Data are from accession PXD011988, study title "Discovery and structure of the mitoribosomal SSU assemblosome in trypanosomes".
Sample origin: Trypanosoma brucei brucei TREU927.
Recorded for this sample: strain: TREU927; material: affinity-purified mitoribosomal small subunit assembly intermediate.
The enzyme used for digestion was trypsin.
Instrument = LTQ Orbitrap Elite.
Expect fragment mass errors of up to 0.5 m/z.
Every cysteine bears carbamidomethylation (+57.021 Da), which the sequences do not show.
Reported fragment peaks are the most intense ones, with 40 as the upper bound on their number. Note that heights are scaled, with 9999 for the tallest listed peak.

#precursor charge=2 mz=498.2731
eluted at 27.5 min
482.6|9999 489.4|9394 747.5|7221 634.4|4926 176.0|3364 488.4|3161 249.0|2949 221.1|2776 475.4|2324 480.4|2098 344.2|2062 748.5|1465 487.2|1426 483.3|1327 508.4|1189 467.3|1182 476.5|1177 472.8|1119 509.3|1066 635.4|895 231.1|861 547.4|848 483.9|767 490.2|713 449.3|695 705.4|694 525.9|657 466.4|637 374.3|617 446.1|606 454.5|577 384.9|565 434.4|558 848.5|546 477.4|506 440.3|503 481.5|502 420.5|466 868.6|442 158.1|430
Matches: {"FTISTLGEK": "99%"}
PTMs: none | Calculated monoisotopic mass: 994.5335 Da | Error: -1.9 ppm | Explained intensity: 49% | Backbone bonds with an ion: 5 of 8 | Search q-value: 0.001 | Protein: Uncharacterized protein (Tb04.2H8.690, Q583Y4) | Measured neutral mass: 994.532 Da | Residues the ladder does not order: L6-K9
Assigned peaks: 489.4: prec-H2O++; 747.5: y7; 634.4: y6; 249.0: b2; 221.1: a2; 344.2: b3-H2O; 748.5: y7 iso1; 635.4: y6 iso1; 231.1: b2-H2O; 547.4: y5; 449.3: b4; 374.3: y7++; 446.1: y4; 848.5: y8